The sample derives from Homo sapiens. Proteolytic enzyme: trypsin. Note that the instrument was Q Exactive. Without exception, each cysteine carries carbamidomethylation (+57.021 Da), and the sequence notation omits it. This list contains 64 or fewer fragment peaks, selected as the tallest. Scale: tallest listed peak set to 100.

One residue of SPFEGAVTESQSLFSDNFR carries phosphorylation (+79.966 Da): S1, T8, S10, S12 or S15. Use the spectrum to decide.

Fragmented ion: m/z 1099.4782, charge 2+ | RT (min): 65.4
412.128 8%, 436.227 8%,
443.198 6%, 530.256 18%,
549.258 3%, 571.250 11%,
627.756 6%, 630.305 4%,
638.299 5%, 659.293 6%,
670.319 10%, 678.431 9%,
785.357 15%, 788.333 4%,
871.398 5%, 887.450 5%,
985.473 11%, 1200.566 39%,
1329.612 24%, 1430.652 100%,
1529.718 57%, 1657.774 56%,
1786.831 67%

The modification is on S1: S[+79.9663]PFEGAVTESQSLFSDNFR. The evidence from y12 at 1430.652, y13 at 1529.718 and y16 at 1786.831 fits S1 and not T8. S1 accounts for y12 at 1430.652, y13 at 1529.718 and y16 at 1786.831, which S10 cannot do. Placement on S1 fits y12 at 1430.652, y13 at 1529.718 and y16 at 1786.831; placement on S12 does not.

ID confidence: 99%
What each peak is:
1430.652 → y12
1786.831 → y16
1529.718 → y13
1657.774 → y15
1200.566 → y10
1329.612 → y11
785.357 → y6
985.473 → y8
571.250 → b6-H3PO4
670.319 → b7-H3PO4
436.227 → y3
412.128 → b3
443.198 → b4-H3PO4
638.299 → y5